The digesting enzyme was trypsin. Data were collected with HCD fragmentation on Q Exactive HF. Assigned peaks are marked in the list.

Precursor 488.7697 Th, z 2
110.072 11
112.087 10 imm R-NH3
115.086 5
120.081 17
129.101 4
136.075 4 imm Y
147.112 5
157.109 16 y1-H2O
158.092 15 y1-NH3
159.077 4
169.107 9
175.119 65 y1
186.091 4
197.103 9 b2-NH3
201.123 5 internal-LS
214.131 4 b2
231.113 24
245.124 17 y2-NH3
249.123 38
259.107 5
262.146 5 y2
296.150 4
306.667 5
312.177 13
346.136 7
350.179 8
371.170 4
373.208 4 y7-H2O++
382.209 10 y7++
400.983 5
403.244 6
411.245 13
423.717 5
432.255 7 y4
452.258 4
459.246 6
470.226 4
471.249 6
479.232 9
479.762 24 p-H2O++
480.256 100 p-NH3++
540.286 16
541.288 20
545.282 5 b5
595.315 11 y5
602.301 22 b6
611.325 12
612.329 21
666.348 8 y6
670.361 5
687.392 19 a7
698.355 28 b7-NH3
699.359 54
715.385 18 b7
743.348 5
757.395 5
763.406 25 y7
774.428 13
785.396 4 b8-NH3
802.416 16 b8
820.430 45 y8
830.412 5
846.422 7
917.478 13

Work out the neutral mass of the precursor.
975.525 Da, from (m/z − 1.00728) × 2.

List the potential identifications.
RGPAYGLSR
Estimated probability: 99%

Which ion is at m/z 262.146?
Ion: y2. m/z: 262.146. Corresponds to the last 2 residues (SR), charge 1+.

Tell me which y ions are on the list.
y1, y2, y4, y5, y6, y7 and y8.

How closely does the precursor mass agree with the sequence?
Since the calculated m/z is 488.7698, the error works out to -0.2 ppm.